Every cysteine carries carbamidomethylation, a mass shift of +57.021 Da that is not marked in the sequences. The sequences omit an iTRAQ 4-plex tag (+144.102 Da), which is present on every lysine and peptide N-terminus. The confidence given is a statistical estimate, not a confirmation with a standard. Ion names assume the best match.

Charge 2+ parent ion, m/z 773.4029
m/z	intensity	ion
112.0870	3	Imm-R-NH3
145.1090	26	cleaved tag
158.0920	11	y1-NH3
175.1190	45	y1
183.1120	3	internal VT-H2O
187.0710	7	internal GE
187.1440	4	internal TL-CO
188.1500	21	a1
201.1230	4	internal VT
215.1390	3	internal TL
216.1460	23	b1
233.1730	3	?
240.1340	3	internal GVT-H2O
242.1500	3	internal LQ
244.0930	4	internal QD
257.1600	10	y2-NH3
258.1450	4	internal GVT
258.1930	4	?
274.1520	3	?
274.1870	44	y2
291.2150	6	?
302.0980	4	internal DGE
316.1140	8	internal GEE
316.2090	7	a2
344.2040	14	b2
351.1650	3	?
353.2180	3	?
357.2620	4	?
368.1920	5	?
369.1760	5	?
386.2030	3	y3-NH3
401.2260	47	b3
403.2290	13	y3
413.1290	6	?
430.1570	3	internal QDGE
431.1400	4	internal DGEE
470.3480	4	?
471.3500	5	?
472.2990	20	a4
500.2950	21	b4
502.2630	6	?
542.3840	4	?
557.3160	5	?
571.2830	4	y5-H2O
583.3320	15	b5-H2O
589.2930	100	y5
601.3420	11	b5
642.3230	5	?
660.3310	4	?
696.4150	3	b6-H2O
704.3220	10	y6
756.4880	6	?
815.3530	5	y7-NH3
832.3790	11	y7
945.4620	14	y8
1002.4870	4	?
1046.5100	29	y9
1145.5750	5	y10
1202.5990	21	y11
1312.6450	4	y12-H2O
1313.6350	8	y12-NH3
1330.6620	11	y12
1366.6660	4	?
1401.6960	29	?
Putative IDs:
1) AQGVTLQDGEEVR (firm, 99%)
Modified residues: only the fixed ones | Elemental formula: C61[13C]3H108N19[15N]O24 | Precursor error: -0.3 ppm | Backbone bonds with an ion: 11 of 12 | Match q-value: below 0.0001

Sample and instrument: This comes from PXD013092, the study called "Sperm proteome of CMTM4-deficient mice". In terms of species, the sample is from Mus musculus. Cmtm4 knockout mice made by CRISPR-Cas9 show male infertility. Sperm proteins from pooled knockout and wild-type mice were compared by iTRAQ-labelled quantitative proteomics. Experimental condition: material: sperm; itraq mix: Cmtm4 knockout and wild type. Enzyme: trypsin. Measurements were performed with Q Exactive as the instrument.